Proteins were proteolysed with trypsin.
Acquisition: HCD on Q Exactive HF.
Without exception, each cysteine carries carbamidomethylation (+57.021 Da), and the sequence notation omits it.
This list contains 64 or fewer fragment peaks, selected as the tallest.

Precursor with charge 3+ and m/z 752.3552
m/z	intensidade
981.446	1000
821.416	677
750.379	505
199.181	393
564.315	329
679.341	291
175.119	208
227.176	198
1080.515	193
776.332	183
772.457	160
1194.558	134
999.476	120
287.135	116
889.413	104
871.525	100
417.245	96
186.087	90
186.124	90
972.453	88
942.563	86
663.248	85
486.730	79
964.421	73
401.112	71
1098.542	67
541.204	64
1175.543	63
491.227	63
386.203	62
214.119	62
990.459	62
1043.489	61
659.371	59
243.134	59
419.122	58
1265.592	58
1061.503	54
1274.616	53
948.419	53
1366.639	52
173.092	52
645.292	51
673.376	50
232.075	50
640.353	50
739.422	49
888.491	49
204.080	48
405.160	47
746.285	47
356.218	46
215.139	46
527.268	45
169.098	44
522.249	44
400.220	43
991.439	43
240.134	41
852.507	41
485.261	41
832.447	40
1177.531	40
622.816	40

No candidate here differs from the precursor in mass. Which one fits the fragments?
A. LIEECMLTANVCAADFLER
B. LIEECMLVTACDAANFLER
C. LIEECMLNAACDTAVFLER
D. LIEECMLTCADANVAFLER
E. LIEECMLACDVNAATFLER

LIEECMLTANVCAADFLER, listed as A.

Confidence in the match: firm
Peak assignments:
981.45	y8
821.42	y7
750.38	y6
199.18	a2
564.32	y4
679.34	y5
175.12	y1
227.18	b2
1080.52	y9
776.33	b6
1194.56	y10
287.14	y2-NH3
889.41	b7
417.25	y3
186.09	int(AN)
186.12	int(NV-CO)
972.45	b8-H2O
964.42	y8-NH3
401.11	int(EEC-H2O)
1175.54	b10
491.23	y8++
386.20	int(TANV)
214.12	int(NV)
990.46	b8
1043.49	b9-H2O
243.13	int(IE)
419.12	int(EEC)
1265.59	y11
1061.50	b9
1274.62	b11
1366.64	y12
173.09	int(TA)
645.29	b5
232.08	int(CA)
204.08	int(CA-CO)
405.16	int(CML)
356.22	b3
215.14	int(LT)
400.22	y3-NH3
485.26	b4
1177.53	y10-NH3